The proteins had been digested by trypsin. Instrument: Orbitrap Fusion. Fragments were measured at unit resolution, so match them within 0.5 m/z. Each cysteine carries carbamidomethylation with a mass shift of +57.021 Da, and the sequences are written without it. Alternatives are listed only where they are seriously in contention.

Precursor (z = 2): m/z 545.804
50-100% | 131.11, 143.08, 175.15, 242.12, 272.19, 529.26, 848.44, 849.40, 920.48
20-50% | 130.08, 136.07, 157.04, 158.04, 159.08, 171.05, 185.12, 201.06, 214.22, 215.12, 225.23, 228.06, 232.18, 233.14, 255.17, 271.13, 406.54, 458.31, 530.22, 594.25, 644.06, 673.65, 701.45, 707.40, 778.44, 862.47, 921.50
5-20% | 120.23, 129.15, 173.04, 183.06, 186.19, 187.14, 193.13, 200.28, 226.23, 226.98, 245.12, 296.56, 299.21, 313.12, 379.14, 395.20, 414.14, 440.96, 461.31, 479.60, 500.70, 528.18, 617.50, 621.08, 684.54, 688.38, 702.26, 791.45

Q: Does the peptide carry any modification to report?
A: None.

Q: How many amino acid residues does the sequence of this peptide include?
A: The peptide is 11 residues long.

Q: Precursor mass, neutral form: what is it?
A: The value is 1089.593 Da, the product of (m/z − 1.00728) and 2.

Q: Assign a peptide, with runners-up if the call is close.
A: AVAAALQAGYR
Conf.: 99%
Other candidates: none in contention

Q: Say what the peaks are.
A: [(136.07, "Y immonium"), (143.08, "a2"), (171.05, "b2"), (175.15, "y1"), (214.22, "a3"), (242.12, "b3"), (313.12, "b4"), (395.20, "y3"), (594.25, "y5"), (707.40, "y6"), (778.44, "y7"), (849.40, "y8"), (920.48, "y9"), (921.50, "y9 isotope")]

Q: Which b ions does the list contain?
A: b2, b3 and b4.

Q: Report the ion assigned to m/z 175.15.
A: The ion y1 gives the peak at m/z 175.15; it corresponds to the last residue (R), charge 1+.